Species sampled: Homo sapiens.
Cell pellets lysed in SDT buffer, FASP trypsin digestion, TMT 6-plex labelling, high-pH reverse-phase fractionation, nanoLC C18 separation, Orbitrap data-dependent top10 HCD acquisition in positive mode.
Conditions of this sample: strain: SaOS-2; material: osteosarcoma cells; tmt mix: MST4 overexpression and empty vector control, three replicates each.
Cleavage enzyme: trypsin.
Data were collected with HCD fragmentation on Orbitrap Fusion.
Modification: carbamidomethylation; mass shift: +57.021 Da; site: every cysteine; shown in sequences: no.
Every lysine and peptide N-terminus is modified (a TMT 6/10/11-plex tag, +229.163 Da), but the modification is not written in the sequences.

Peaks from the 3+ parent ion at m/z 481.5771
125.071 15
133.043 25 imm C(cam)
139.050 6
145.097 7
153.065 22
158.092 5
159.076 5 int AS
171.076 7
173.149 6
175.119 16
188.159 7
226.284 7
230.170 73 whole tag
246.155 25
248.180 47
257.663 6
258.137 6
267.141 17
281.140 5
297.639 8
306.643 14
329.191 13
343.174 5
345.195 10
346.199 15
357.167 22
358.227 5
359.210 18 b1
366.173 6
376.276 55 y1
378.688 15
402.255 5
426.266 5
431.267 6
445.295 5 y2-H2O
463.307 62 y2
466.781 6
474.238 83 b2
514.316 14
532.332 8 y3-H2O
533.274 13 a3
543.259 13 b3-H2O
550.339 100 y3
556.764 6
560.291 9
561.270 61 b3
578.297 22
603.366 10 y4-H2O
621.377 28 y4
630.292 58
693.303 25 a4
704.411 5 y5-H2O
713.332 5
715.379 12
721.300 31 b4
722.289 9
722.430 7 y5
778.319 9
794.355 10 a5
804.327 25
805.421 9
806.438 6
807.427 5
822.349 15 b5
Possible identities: {"EDSCTASSK": "99%"}
Modifications: only the fixed ones
Intensity explained: 55%
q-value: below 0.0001
Protein: Macoilin (MACO1, Q8N5G2)
Position in protein: 312-320
Species: Homo sapiens